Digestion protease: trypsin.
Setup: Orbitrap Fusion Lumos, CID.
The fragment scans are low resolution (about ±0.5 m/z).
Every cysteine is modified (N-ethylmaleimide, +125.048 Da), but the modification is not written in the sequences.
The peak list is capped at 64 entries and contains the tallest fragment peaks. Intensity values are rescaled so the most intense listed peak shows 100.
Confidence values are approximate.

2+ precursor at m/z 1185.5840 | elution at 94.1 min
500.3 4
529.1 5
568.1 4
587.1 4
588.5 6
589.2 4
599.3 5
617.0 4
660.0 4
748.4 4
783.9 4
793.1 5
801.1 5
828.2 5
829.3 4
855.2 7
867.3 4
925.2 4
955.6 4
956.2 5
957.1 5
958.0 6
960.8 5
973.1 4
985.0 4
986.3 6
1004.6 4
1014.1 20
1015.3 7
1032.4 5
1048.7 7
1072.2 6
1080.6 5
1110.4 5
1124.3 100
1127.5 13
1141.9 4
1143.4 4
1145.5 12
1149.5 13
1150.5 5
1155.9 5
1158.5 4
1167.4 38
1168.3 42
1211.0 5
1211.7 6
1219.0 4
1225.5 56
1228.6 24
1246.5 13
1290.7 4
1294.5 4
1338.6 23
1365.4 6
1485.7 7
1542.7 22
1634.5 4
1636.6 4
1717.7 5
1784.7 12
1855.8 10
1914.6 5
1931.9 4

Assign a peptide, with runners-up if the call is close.
SIAATAANQGFLTPATAMDVEYK [99%]

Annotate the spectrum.
828.2 b9, 855.2 y7, 867.3 b10-H2O, 956.2 y8, 1014.1 y19^2, 1032.4 b11, 1124.3 y10, 1127.5 b12-H2O, 1145.5 b12, 1225.5 y11, 1228.6 b13-H2O, 1246.5 b13, 1338.6 y12, 1485.7 y13, 1542.7 y14, 1717.7 b18, 1784.7 y16, 1855.8 y17, 1931.9 b20

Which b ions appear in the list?
b9, b11, b12, b13, b18 and b20.